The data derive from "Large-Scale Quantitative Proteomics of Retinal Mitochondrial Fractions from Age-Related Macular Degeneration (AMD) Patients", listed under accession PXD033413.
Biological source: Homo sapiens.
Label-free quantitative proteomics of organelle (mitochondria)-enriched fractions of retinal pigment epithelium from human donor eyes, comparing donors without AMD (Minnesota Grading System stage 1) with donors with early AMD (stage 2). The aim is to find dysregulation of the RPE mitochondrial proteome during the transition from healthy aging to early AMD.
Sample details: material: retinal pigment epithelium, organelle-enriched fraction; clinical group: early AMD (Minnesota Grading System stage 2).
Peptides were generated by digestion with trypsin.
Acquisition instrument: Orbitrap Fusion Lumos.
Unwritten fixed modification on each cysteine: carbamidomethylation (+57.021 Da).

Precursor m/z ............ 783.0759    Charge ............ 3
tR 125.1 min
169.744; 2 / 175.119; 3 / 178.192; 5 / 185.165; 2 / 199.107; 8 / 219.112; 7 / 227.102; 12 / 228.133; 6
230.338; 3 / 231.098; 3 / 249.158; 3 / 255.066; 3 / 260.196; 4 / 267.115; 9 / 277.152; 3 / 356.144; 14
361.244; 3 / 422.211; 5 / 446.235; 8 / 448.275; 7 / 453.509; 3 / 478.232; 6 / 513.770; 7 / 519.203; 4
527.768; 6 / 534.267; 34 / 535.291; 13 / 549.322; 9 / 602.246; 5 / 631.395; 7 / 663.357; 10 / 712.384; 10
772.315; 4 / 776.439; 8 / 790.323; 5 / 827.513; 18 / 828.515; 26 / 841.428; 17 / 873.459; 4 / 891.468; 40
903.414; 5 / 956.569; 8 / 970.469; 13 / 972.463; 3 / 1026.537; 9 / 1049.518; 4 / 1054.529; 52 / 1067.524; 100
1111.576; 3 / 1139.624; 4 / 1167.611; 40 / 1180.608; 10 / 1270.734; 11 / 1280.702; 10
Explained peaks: y2+ +LK 260.196; y3+ +T 361.244; y4+ +S 448.275; y5+ +T 549.322; y6+ +Y 712.384; y7+ +E 841.428; y8+ +E 970.469; y9+ +P 1067.524; y9++ 534.267; y10+ +L 1180.608; b4+ 422.211; b7+ +LGA 663.357; b8+ +L 776.439; b9+ +D 891.468; b9++ 446.235; b10+ +Y 1054.529; b10++ 527.768; b11+ +L 1167.611; b12+ +L 1280.702; y9-H2O+ 1049.518; b9-H2O+ 873.459; a10+ 1026.537; a11+ 1139.624; internal PE-CO 199.107; internal PE 227.102; internal YL-CO 249.158; internal YL 277.152; internal PEE 356.144; internal PEEY 519.203
Matches:
1. VGQHLGALDYLLPEEYTSTLK	near certain, 99%
Modified residues: none
Matched intensity: 73%
Bond coverage: 14 of 20
From protein: AarF domain-containing protein kinase 1 (ADCK1, Q86TW2)
Location: 103-123
Protein's organism: Homo sapiens
Order not shown by the fragments: V1-H4, L5-A7, L20-K21